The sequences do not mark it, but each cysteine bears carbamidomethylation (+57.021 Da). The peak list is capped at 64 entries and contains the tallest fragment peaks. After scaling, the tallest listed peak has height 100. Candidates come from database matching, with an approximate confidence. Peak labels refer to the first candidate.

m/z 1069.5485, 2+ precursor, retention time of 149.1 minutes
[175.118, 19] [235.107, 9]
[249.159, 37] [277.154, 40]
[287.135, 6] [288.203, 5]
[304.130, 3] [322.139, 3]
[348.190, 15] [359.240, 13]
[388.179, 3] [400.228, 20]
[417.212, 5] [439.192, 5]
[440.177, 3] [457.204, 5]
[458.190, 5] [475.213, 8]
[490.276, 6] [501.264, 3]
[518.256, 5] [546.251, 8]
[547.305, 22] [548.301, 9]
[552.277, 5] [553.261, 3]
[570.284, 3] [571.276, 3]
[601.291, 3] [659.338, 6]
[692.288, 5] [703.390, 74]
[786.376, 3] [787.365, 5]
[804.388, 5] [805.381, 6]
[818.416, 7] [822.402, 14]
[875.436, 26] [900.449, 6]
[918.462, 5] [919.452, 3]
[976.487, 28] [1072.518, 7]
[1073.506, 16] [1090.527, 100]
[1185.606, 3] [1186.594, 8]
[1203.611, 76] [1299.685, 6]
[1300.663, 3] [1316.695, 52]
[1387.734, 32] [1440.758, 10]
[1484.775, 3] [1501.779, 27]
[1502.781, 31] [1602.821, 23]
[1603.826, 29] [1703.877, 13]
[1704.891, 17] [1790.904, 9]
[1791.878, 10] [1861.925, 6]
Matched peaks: y1 at 175.118, YA internal at 235.107, a2 at 249.159, b2 at 277.154, TNA internal at 287.135, y2 at 288.203, YAS-H2O internal at 304.130, YAS internal at 322.139, b3 at 348.190, y3 at 359.240, TTNA internal at 388.179, b4-H2O at 417.212, y4 at 490.276, b5-H2O at 518.256, y5 at 547.305, y7 at 703.390, b8-H2O at 804.388, y8 at 818.416, b8 at 822.402, y9 at 875.436, b9-NH3 at 918.462, y10 at 976.487, y11-H2O at 1072.518, y11-NH3 at 1073.506, y11 at 1090.527, y12-H2O at 1185.606, y12-NH3 at 1186.594, y12 at 1203.611, y13 at 1316.695, y14 at 1387.734, y15 at 1501.779, y15 isotope at 1502.781, y16 at 1602.821, y16 isotope at 1603.826, y17 at 1703.877, y17 isotope at 1704.891, y18 at 1790.904, y19 at 1861.925
Likeliest peptide: IYASTTNALINTGDGVGMALR
Posterior probability: 99%
Elemental formula: C91H152N26O31S
Theoretical neutral mass: 2137.0838 Da
Share of listed intensity explained: 84%
Backbone bonds with an ion: 18 of 20
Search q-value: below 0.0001
Measured neutral mass: 2137.082 Da

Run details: This one is from Pseudomonas aeruginosa PAO1. Cleavage enzyme: trypsin. The experiment used Q Exactive as its mass spectrometer.